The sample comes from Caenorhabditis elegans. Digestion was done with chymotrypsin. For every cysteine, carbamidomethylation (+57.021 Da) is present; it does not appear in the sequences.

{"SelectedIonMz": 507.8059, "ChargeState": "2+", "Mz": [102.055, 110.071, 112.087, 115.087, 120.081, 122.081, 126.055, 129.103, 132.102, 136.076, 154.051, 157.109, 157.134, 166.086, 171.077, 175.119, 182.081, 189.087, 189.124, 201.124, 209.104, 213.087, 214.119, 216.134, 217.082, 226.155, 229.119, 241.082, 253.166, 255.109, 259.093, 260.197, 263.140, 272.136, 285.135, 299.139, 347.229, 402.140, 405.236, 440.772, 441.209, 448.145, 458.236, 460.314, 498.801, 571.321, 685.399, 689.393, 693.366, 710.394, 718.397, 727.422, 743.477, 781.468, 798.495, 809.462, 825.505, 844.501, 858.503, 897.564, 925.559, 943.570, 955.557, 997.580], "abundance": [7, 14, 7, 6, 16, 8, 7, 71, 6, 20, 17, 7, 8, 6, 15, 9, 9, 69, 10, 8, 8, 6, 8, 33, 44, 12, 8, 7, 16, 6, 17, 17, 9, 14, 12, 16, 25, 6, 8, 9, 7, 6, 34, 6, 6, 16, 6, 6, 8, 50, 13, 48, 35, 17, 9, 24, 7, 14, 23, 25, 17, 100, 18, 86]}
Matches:
1) RDSVIRVVA	very high, 99%
Chemical formula: C43H79N15O13
Explained intensity: 28%
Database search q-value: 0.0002
From protein: Mitochondrial carrier (mtch-1, H2KYJ5)
Organism: Caenorhabditis elegans
Measured neutral mass: 1013.597 Da
Specificity: one end was not made by the enzyme
Order not fixed by the main ion series: S3-V4
Fragment ions: 112.09 (Imm-R-NH3), 189.12 (y2), 255.11 (b2-NH3), 272.14 (b2), 405.24 (b7-NH3++), 441.21 (b4-NH3), 458.24 (b4), 498.80 (precursor-H2O++), 571.32 (b5), 710.39 (b6-NH3), 727.42 (b6), 743.48 (y7), 809.46 (b7-NH3), 858.50 (y8), 897.56 (a8), 925.56 (b8)